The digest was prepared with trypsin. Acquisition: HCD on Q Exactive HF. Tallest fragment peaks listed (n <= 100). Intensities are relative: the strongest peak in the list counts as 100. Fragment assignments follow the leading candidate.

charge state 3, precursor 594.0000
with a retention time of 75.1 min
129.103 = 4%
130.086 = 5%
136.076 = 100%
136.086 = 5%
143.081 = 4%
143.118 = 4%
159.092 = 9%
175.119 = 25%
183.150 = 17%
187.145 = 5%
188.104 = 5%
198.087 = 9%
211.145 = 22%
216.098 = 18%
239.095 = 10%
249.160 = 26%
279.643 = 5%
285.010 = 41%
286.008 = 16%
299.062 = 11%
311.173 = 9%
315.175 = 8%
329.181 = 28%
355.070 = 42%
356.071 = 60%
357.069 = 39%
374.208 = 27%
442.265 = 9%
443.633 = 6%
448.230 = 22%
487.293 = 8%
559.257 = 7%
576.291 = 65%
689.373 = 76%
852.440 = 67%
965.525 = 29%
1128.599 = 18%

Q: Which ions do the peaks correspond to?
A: y1 +R = 175.119 | y3 +SW = 448.230 | y4 +Q = 576.291 | y5 +I = 689.373 | y6 +Y = 852.440 | y7 +L = 965.525 | y8 +Y = 1128.599 | b2 +NT = 216.098 | b3 +L = 329.181 | b4 +L = 442.265 | y4-NH3 = 559.257 | y4-H2O^2 = 279.643 | b2-H2O = 198.087 | b3-H2O = 311.173 | a2 = 188.104 | internal LP-CO = 183.150 | internal LP = 211.145 | internal PLY = 374.208 | internal LPLY = 487.293 | Imm-Y = 136.076 | Imm-W = 159.092

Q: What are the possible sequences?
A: NTLLPLYLYIQSWR
Match confidence: confident

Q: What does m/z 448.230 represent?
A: m/z 448.230 is assigned as y3, that is, the last 3 residues (SWR), charge 1+.